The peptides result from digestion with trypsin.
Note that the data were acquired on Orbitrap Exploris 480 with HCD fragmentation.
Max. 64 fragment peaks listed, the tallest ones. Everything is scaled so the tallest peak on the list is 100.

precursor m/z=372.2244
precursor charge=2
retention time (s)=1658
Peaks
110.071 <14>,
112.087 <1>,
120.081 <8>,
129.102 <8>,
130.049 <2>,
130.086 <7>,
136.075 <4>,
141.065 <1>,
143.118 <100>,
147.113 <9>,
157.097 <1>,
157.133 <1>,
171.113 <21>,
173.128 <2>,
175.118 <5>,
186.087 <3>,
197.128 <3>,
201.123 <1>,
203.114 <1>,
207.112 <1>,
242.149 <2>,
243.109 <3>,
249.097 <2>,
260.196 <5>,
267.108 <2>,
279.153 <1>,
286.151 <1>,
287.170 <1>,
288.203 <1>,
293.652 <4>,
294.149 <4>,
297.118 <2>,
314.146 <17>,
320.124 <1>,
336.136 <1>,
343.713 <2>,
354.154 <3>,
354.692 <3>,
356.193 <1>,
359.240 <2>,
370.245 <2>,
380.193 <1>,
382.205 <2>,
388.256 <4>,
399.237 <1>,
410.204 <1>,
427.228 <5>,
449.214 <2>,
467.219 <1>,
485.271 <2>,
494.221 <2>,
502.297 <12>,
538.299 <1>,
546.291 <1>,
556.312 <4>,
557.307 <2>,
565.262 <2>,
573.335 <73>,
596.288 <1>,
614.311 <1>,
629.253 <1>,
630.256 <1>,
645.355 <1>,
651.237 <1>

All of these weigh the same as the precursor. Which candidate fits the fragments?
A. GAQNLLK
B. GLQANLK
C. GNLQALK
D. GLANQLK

Choice D (GLANQLK). Compare the matched b and y ions: 3 for A, 6 for B, 3 for C and 10 for D.

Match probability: 0.99
Fragment annotation:
| m/z | ion |
|---|---|
| 147.113 | y1 +K |
| 260.196 | y2 +L |
| 388.256 | y3 +Q |
| 502.297 | y4 +N |
| 573.335 | y5 +A |
| 287.170 | y5^2 |
| 343.713 | y6^2 +L |
| 171.113 | b2 +GL |
| 242.149 | b3 +A |
| 356.193 | b4 +N |
| 129.102 | y1-H2O |
| 130.086 | y1-NH3 |
| 370.245 | y3-H2O |
| 485.271 | y4-NH3 |
| 556.312 | y5-NH3 |
| 467.219 | b5-NH3 |
| 143.118 | a2 |
| 186.087 | AN internal |
| 243.109 | NQ internal |
| 314.146 | ANQ internal |
| 427.228 | LANQ internal |